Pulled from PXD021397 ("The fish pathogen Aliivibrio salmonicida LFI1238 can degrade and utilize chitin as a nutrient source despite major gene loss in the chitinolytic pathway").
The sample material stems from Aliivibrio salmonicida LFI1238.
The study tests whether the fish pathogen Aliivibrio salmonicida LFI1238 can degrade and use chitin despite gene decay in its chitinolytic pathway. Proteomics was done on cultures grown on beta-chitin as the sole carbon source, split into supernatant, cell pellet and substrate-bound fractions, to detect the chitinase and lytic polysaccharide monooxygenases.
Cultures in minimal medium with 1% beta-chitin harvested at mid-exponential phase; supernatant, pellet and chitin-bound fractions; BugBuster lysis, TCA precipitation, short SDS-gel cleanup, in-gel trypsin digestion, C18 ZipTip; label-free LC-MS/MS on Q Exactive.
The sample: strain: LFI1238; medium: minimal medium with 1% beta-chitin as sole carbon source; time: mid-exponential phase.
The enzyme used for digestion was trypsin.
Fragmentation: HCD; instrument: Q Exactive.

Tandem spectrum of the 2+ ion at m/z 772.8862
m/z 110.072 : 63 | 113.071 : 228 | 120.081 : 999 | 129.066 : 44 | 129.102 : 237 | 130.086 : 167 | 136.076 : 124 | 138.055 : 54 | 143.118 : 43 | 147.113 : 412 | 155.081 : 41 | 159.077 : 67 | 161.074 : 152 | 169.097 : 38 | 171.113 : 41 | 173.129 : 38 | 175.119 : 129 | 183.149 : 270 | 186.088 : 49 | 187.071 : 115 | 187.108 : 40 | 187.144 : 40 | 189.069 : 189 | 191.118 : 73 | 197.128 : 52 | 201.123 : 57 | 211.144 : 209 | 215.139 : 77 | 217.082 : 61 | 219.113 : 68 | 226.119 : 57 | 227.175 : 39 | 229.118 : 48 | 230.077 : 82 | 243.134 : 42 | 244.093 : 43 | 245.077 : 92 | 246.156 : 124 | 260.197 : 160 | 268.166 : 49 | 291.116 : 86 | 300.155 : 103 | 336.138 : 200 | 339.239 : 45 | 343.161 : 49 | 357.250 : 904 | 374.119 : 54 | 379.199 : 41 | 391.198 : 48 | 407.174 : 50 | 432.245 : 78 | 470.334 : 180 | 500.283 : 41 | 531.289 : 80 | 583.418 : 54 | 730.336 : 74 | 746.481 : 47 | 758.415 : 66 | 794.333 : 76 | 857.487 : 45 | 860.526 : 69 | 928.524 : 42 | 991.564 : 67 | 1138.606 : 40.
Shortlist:
* GMFAM[+15.9949]MNYLLPLK 0.95
Mods: oxidation on M5
Chemical formula: C71H113N15O17S3
Calculated mass: 1543.7601 Da
Mass error: -1.5 ppm
Matched intensity: 64%
Cleavages seen: 11 of 12
Source protein: Phosphoenolpyruvate carboxykinase (ATP) (pckA, B6EGP7)
Organism: Aliivibrio salmonicida
Neutral mass: 1543.758 Da
Assigned peaks: 147.113 (y_1); 260.197 (y_2); 357.250 (y_3); 470.334 (y_4); 583.418 (y_5); 746.481 (y_6); 860.526 (y_7); 991.564 (y_8); 1138.606 (y_9); 189.069 (b_2); 336.138 (b_3); 407.174 (b_4); 129.102 (y_1-H2O); 130.086 (y_1-NH3); 339.239 (y_3-H2O); 161.074 (a_2); 183.149 (internal LP-CO); 191.118 (internal FA-CO); 211.144 (internal LP); 219.113 (internal FA); 227.175 (internal LL); 391.198 (internal NYL); 120.081 (imm(F)); 136.076 (imm(Y))
Likely also present: ELATANFNESVDVAVNLGIDAR (3+, m/z 773.39): 175.119 (y_1); 243.134 (b_2); 246.156 (y_2); 531.289 (y_5); 758.415 (y_7); 857.487 (y_8); 928.524 (y_9)